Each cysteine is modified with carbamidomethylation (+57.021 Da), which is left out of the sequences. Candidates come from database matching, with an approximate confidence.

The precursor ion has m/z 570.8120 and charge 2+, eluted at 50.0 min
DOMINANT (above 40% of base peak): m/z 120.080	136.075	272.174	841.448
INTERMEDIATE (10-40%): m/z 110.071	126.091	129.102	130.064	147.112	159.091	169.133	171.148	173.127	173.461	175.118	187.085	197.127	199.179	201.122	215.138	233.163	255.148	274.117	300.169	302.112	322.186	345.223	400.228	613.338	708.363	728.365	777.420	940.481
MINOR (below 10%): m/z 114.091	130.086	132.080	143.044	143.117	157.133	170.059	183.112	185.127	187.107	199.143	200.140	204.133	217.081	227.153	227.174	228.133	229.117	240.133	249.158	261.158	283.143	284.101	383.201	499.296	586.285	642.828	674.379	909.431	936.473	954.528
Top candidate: WLLDNVPGAR (confidence 0.50); else WILDNVPGAR (confidence 0.50)
Mass alone cannot separate the I and L versions.
Peak labels (best match): 175.118 -> y1 +R, 400.228 -> y4 +PGA, 499.296 -> y5 +V, 613.338 -> y6 +N, 728.365 -> y7 +D, 841.448 -> y8 +L, 954.528 -> y9 +L, 300.169 -> b2 +WL, 383.201 -> y4-NH3, 272.174 -> a2, 159.091 -> W immonium

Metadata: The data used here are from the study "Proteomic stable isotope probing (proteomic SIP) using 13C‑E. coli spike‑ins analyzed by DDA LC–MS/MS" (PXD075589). Sample details: organism: mouse gut microbiome with Escherichia coli spike-in; material: feces peptides spiked with E. coli peptides; treatment: 13C-labeled E. coli peptide spike-in; dose: 50 atom% 13C. Protease: trypsin. Data were collected with HCD fragmentation on Orbitrap Fusion.